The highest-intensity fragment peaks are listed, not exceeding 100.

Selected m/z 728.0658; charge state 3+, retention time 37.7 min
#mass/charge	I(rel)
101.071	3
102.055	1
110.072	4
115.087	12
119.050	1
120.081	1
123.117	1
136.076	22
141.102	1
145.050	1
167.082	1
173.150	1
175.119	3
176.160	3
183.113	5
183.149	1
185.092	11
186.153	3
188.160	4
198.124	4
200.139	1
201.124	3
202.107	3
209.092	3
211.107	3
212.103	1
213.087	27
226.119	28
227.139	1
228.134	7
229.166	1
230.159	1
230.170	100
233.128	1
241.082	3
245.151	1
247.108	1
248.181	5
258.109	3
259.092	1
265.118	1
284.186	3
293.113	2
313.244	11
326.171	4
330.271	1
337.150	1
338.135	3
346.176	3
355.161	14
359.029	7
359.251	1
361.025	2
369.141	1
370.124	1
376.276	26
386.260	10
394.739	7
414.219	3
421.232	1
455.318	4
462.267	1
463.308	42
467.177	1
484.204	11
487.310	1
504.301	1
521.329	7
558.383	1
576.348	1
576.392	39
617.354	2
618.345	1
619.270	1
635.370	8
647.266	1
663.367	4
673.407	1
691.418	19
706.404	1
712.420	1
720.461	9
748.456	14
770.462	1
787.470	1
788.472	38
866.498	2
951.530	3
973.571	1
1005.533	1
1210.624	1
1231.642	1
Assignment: LNYK[+229.1629]PQEEYPDLSK[+229.1629] - 0.99
PTMs: a TMT 6/10/11-plex tag on K4 and a TMT 6/10/11-plex tag on K14
Chemical formula: C94[13C]8H158N20[15N]2O30
Calculated monoisotopic mass: 2181.1723 Da
Mass error: +1.5 ppm
Backbone bonds with an ion: 9 of 13
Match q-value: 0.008
Source protein: Creatine kinase M-type (Ckm, P07310)
Labelled peaks: 376.276: y(1) | 463.308: y(2) | 576.392: y(3) | 691.418: y(4) | 788.472: y(5) | 394.739: y(5)²⁺ | 951.530: y(6) | 228.134: b(2) | 748.456: b(4) | 973.571: b(6) | 1231.642: b(8) | 359.251: y(1)-NH3 | 558.383: y(3)-H2O | 673.407: y(4)-H2O | 770.462: y(5)-H2O | 211.107: b(2)-NH3 | 200.139: a(2) | 720.461: a(4) | 326.171: int(PDL) | 337.150: int(PQE-H2O) | 355.161: int(PQE) | 484.204: int(PQEE) | 635.370: int(NYK[+229.1629]) | 647.266: int(PQEEY) | 712.420: int(K[+229.1629]PQE) | 101.071: imm(Q) | 102.055: imm(E) | 136.076: imm(Y) | 230.170: whole tag

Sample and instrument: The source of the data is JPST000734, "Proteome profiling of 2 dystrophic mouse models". The biological material was derived from Mus musculus. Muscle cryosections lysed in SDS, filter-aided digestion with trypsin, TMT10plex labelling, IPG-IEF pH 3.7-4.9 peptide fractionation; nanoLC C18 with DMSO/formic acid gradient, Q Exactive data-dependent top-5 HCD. Sample conditions: strain: C57BL/6 background; material: tibialis anterior muscle; health: mixed: healthy and Duchenne muscular dystrophy models; multiplexed genotypes: wild type, mdx, mdx52 (3 mice each); fraction: IEF fraction 71. Peptides were generated by digestion with trypsin. Note that the data were acquired on Q Exactive with HCD fragmentation.